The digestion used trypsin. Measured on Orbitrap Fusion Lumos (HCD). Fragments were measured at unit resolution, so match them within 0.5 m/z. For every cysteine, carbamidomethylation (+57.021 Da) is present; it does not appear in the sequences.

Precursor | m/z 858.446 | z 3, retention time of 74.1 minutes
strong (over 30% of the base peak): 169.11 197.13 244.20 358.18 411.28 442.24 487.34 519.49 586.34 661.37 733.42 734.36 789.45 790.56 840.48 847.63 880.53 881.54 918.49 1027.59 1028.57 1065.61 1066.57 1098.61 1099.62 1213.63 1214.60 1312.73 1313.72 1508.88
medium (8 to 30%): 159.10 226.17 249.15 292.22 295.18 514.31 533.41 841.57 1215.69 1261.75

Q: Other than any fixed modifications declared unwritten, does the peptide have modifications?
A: No modification to report.

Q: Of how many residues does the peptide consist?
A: Residue count: 22.

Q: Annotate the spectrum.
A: 244.20 [y2 +PK]; 358.18 [y3 +N]; 487.34 [y4 +E]; 586.34 [y5 +V]; 733.42 [y6 +F]; 880.53 [y7 +F]; 1027.59 [y8 +F]; 514.31 [y8 2+]; 1098.61 [y9 +A]; 1213.63 [y10 +D]; 1312.73 [y11 +V]; 1508.88 [y13 +PV]; 918.49 [b8]; 1065.61 [b9 +F]; 533.41 [b9 2+]; 1261.75 [b11 +PV]; 847.63 [b15 2+]; 226.17 [y2-H2O]; 249.15 [a2]; 734.36 [y6 isotope]; 881.54 [y7 isotope]; 1028.57 [y8 isotope]; 1066.57 [b9 isotope]; 1214.60 [y10 isotope]; 1313.72 [y11 isotope]

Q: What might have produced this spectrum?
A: LYKPQSSNFPVVDAFFFVENPK
Certainty: firm

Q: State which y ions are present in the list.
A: y2, y3, y4, y5, y6, y7, y8, y9, y10, y11 and y13.

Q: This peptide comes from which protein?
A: Retrotransposon hotspot (RHS) protein 1 (Tb927.5.295b, B2ZWB7), residues 688 to 709.

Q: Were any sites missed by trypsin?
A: The peptide contains none.